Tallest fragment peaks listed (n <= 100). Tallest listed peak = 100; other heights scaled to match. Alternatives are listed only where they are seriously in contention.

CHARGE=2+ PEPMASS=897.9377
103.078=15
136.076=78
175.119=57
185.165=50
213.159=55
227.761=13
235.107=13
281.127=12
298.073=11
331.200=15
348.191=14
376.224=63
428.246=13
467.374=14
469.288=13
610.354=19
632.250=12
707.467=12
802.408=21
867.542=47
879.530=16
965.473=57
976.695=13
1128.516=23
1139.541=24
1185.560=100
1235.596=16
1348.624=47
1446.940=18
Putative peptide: VLYAYGYYTGEPS(+27.99)KR
Confidence: uncertain
Competing matches: VLYAYGYYT(+27.99)GEPSKR - outside chance; VLYAYGYYTGEPSK(+27.99)R - outside chance
The fragments leave the site open.
Source protein: Glutathione S-transferase 3, mitochondrial (MGST3, O14880)
Residues: 98-112
Interpreted peaks, taking the likeliest candidate:
- 1185.56: y(10)
- 136.08: imm Y
- 376.22: b(3)
- 965.47: y(8)
- 175.12: y(1)
- 213.16: b(2)
- 185.17: a(2)
- 1348.62: y(11)
- 802.41: y(7)
- 348.19: internal LYA
- 235.11: internal YA

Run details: Origin (species): Homo sapiens. The sample: run type: fraction series; material: kidney cortex biopsy, pooled; fraction: gel slice 22. Protease for the digest: trypsin. MS used: Q Exactive HF.